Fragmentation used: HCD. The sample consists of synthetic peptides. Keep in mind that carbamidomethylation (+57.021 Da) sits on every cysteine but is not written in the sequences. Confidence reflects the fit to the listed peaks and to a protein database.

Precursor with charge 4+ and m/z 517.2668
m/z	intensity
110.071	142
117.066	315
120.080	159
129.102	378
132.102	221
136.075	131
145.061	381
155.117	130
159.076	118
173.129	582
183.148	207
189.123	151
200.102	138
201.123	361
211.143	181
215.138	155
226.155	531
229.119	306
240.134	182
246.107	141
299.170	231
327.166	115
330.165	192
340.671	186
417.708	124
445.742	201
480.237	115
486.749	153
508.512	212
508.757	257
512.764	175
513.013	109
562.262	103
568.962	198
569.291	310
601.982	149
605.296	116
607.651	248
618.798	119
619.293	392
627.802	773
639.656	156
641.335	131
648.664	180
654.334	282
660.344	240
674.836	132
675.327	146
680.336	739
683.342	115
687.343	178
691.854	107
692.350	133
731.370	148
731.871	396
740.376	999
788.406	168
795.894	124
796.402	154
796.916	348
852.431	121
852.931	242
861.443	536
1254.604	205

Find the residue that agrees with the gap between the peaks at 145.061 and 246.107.
Taking the difference yields 101.046, in agreement with threonine (T), residue mass 101.048.

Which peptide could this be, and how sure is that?
SGTVELPKPSLCHRNSNGL (confident, 99%)

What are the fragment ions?
740.376 y(13)^2; 627.802 y(11)^2; 173.129 int. TV-CO; 861.443 y(15)^2; 226.155 int. PK; 731.871 y(13)-NH3^2; 619.293 y(11)-NH3^2; 145.061 b(2); 201.123 int. TV; 796.916 y(14)^2; 117.066 a(2); 569.291 b(6)-H2O; 229.119 int. VE; 607.651 y(16)^3; 852.931 y(15)-NH3^2; 660.344 y(6); 132.102 y(1); 183.148 int. LP-CO; 1254.604 y(11); 330.165 int. TVE; 211.143 int. LP; 512.764 precursor-H2O^4; 788.406 y(14)-NH3^2; 189.123 y(2); 731.370 y(13)-H2O^2; 110.071 H immonium; 246.107 b(3); 692.350 y(12)^2+i; 641.335 y(17)^3; 852.431 y(15)-H2O^2; 618.798 y(11)-H2O^2; 159.076 int. GT; 683.342 y(12)-NH3^2; 327.166 b(4)-H2O; 513.013 precursor-NH3^4; 691.854 y(12)^2

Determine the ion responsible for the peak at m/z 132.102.
The ion observed at m/z 132.102 is y(1). It represents the last residue (L), charge 1+.

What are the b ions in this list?
b2 and b3.